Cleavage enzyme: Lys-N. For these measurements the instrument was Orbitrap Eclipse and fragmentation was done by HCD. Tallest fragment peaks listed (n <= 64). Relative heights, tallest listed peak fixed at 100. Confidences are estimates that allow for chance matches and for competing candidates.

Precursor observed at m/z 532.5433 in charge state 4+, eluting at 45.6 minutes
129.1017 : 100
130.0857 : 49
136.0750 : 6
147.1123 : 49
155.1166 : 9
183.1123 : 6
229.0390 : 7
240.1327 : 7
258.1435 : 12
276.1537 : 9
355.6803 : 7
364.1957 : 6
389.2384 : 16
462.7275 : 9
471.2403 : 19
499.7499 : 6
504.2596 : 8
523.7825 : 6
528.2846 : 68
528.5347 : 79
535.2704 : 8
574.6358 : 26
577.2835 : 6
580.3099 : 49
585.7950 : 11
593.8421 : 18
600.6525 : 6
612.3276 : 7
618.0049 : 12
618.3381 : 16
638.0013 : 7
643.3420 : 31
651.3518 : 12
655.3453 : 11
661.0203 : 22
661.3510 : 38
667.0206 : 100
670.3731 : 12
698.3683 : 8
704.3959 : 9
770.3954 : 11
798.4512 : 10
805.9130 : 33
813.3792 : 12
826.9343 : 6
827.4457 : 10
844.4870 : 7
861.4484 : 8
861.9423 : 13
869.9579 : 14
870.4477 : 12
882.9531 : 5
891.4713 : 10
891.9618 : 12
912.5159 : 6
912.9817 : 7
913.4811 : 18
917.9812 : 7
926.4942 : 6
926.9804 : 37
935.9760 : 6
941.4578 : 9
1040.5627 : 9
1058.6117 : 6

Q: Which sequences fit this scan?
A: KAQQRDVDGATLARLDLEK
Match confidence: 99%

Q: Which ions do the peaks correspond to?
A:
y1-H2O: 129.1017
y18^3: 667.0206
precursor-NH3^4 iso1: 528.5347
precursor-NH3^4: 528.2846
y1: 147.1123
b16^3: 580.3099
y1-NH3: 130.0857
b18^3 iso1: 661.3510
y17^3: 643.3420
b18^3: 661.0203
b8^2: 471.2403
y11^2: 593.8421
y3: 389.2384
b17^3 iso1: 618.3381
b16^2: 869.9579
b16-NH3^2 iso1: 861.9423
b17^3: 618.0049
y12^2: 651.3518
y16-NH3^2: 891.9618
y2-H2O: 258.1435
b11^2: 585.7950
y16-H2O^2: 891.4713
y7-NH3: 827.4457
b8-NH3^2: 462.7275
y2: 276.1537
y4: 504.2596
b16-NH3^2: 861.4484
b10^2: 535.2704
b6-NH3^2: 355.6803
y7: 844.4870
b17-NH3^2: 917.9812
b6^2: 364.1957
y9: 1058.6117
b17^2: 926.4942
b11-NH3^2: 577.2835
b9^2: 499.7499
b2-NH3: 183.1123
y16^3: 600.6525

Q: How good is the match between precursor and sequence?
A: The error is -0.1 ppm relative to the theoretical m/z of 532.5434.

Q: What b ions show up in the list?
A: b6, b8, b9, b10, b11, b16, b17 and b18.